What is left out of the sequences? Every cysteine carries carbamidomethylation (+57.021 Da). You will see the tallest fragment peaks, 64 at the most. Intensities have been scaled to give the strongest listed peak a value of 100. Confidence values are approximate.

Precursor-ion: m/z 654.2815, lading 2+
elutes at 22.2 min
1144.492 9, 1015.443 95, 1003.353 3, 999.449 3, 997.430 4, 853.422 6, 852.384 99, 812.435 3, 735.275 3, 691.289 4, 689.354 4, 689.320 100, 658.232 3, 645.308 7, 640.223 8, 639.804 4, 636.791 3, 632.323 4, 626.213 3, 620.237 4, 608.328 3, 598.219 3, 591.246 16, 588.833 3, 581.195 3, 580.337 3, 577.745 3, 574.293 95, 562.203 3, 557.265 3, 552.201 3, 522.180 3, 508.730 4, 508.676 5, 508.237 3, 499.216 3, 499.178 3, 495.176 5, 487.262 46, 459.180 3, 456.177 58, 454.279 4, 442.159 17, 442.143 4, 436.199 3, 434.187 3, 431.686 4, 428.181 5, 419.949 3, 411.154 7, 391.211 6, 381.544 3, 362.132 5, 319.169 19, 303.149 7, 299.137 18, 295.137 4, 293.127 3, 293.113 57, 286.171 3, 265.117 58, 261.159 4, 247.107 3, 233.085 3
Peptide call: YEYYDSPASGR - firm, 99%
PTMs: none | Chemical formula: C58H78N14O21 | Precursor error: +1.4 ppm | Matched intensity: 76% | Bonds covered: 7 of 10 | Source protein: Peptidase, M14 family (CCNA_00313, A0A0H3C5L8) | Position in protein: 389-399 | Organism: Caulobacter vibrioides | Measured neutral mass: 1306.548 Da
Peaks accounted for:
a2	265.117
b2	293.113
y3	319.169
a3	428.181
YYD internal	442.159
b3	456.177
y5	487.262
y9-H2O++	499.216
y6-NH3	557.265
y6	574.293
y7	689.320
y8	852.384
y9-H2O	997.430
y9	1015.443
y10	1144.492

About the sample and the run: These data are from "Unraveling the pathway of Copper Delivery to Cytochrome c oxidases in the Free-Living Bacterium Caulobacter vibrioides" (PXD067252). Organism of origin: Caulobacter vibrioides NA1000. Conditions of this sample: strain: NA1000; material: whole cells. Proteolysis was carried out with trypsin. Mass spectrometer used: timsTOF Pro.